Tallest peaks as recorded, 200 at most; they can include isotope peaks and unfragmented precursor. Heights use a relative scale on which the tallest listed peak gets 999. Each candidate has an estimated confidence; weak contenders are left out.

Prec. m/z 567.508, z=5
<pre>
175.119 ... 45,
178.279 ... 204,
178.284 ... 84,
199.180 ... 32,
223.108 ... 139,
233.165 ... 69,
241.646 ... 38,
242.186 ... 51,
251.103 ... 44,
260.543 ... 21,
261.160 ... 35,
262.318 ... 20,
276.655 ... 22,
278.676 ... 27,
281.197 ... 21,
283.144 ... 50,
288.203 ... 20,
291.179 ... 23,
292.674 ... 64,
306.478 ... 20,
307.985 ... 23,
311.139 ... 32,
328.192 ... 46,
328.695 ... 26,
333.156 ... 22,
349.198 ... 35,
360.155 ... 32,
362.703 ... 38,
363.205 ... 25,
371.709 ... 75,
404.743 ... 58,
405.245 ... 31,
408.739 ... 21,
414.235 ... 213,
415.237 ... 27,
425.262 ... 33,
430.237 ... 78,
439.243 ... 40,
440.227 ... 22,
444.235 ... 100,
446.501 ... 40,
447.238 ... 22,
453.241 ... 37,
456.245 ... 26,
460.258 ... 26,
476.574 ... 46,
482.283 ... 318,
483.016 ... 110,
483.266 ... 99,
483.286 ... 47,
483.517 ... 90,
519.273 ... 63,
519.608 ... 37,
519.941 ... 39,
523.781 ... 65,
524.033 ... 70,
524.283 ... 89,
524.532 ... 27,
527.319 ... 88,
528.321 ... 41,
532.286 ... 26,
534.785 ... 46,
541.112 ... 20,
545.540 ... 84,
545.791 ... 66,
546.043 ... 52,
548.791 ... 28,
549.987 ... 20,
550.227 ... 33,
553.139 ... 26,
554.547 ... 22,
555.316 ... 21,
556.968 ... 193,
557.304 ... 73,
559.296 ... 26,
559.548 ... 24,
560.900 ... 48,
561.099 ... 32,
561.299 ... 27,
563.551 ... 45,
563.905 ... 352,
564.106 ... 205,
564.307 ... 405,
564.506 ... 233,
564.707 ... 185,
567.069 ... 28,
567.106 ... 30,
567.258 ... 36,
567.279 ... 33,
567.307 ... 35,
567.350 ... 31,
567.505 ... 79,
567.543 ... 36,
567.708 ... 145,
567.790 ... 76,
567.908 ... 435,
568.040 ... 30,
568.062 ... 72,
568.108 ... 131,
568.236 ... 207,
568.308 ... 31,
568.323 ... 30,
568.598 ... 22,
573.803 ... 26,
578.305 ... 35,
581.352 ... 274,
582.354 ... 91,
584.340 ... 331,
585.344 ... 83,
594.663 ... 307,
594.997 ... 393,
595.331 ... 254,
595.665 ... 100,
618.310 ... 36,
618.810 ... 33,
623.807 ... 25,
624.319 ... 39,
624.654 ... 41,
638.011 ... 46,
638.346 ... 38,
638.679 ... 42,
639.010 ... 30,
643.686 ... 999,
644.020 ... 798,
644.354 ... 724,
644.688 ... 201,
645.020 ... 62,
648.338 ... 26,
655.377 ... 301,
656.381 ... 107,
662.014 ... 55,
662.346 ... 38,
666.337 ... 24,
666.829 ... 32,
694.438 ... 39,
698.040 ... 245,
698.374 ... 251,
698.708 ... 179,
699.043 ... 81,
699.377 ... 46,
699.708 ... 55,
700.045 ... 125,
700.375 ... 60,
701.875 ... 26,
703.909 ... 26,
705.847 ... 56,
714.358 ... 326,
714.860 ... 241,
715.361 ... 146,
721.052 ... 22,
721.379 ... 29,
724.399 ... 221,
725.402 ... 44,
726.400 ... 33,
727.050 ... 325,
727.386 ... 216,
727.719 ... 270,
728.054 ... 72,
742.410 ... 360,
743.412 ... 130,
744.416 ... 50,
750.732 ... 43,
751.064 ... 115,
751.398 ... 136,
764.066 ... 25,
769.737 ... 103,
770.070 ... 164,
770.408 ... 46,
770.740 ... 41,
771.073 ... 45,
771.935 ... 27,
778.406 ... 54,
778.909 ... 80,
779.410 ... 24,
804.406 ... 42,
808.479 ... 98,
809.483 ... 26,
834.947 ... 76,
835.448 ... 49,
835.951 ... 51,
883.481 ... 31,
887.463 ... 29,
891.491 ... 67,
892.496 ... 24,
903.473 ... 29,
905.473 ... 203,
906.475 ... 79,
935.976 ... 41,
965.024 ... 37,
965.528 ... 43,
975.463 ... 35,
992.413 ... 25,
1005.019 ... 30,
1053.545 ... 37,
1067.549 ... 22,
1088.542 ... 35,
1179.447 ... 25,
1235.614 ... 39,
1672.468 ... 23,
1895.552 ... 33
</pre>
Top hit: KAVDLGASYFILKPFDMENLVGHIR
Reliability: 99%
Chemical formula: C131H205N33O35S
Calculated mass: 2832.4997 Da
Share of listed intensity explained: 77%
Bond coverage: 18 of 24
Species: Bacillus subtilis
Order taken from the database: K1-D4, P14-D16, M17-E18
Fragment assignments:
y1 +R 175.119
y2 +I 288.203
y3 +H 425.262
y4 +G 482.283
y4++ 241.646
y5 +V 581.352
y5++ 291.179
y6 +L 694.438
y7 +N 808.479
y7++ 404.743
y9++ +ME 534.785
y12++ +PFD 714.358
y12+++ 476.574
y13++ +K 778.406
y13+++ 519.273
y14++ +L 834.947
y14+++ 556.968
y15++ +I 891.491
y15+++ 594.663
y16++ +F 965.024
y16+++ 643.686
y17+++ +Y 698.040
y18+++ +S 727.050
y19+++ +A 750.732
y20+++ +G 769.737
b4 414.235
b5 +L 527.319
b6 +G 584.340
b6++ 292.674
b7 +A 655.377
b7++ 328.192
b8 +S 742.410
b8++ 371.709
b9 +Y 905.473
b9++ 453.241
b13++ 703.909
b16++ +PFD 883.481
y8-H2O++ 460.258
y12-NH3++ 705.847
b3-H2O 281.197
b8-H2O 724.399
b8-H2O++ 362.703
b9-H2O 887.463
b9-H2O++ 444.235
prec-H2O^5 563.905
prec-NH3^5 564.106
prec^5 567.505
internal-SY-CO 223.108
internal-FI-CO 233.165
internal-LK 242.186
internal-SY 251.103
internal-FI 261.160
internal-YF-CO 283.144
internal-YF 311.139
internal-PFD 360.155
internal-ENLV 456.245
b7++ M+1 328.695
b8-H2O++ M+1 363.205
y7++ M+1 405.245
b4 M+1 415.237
y4 M+1 483.286
y13+++ M+1 519.608
y13+++ M+2 519.941
b5 M+1 528.321
y14+++ M+1 557.304
prec-NH3^5 M+1 564.307
prec-NH3^5 M+2 564.506
prec-NH3^5 M+3 564.707
prec^5 M+1 567.708
prec^5 M+2 567.908
prec^5 M+3 568.108
y5 M+1 582.354
b6 M+1 585.344
y15+++ M+1 594.997
y15+++ M+2 595.331
y15+++ M+3 595.665
y16+++ M+1 644.020
y16+++ M+2 644.354
y16+++ M+3 644.688
b7 M+1 656.381
y17+++ M+1 698.374
y17+++ M+2 698.708
y17+++ M+3 699.043
y12++ M+1 714.860
y12++ M+2 715.361
b8-H2O M+1 725.402
b8-H2O M+2 726.400
y18+++ M+1 727.386
y18+++ M+2 727.719
y18+++ M+3 728.054
b8 M+1 743.412
b8 M+2 744.416
y20+++ M+1 770.070
y20+++ M+2 770.408
y20+++ M+3 770.740
y13++ M+1 778.909
y13++ M+2 779.410
y7 M+1 809.483
y14++ M+1 835.448
y14++ M+2 835.951
b9 M+1 906.475
y16++ M+1 965.528

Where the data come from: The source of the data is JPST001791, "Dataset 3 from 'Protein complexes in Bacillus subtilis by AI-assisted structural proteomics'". Organism: Bacillus subtilis subsp. subtilis str. 168. Experimental condition: strain: 168; material: cells, soluble proteome; treatment: in-cell crosslinking with DSSO; extract: crosslinked peptides enriched by cation exchange and size exclusion chromatography. For digestion, trypsin was used. Measurements were performed with Orbitrap Fusion Lumos as the instrument.